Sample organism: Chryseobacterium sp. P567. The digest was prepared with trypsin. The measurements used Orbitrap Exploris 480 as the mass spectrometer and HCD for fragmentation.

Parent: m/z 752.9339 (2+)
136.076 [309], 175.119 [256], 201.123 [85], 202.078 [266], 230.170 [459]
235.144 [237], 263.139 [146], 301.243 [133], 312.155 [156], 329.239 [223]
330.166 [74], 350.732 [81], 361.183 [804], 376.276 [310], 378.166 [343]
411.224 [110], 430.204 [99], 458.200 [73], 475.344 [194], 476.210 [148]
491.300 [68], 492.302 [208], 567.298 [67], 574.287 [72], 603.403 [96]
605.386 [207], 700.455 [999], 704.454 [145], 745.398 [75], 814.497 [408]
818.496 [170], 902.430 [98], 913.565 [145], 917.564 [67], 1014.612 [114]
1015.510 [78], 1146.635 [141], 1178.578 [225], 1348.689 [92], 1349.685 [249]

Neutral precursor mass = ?
1503.853 Da, i.e. (m/z − 1.00728) × 2.

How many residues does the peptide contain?
The peptide is 11 residues long.

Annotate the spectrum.
y(1) 376.28 | y(2) 475.34 | y(3) 603.40 | y(4) 700.46 | y(5) 814.50 | y(6) 913.57 | y(7) 1014.61 | b(2) 263.14 | b(3) 378.17 | b(5)-H2O 574.29 | a(2) 235.14 | TV internal 201.12 | DLT-H2O internal 312.16 | DLT internal 330.17 | Y immonium 136.08 | cleaved tag 230.17

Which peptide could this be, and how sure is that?
YVDLTVNPQVK(+229.16) (very high)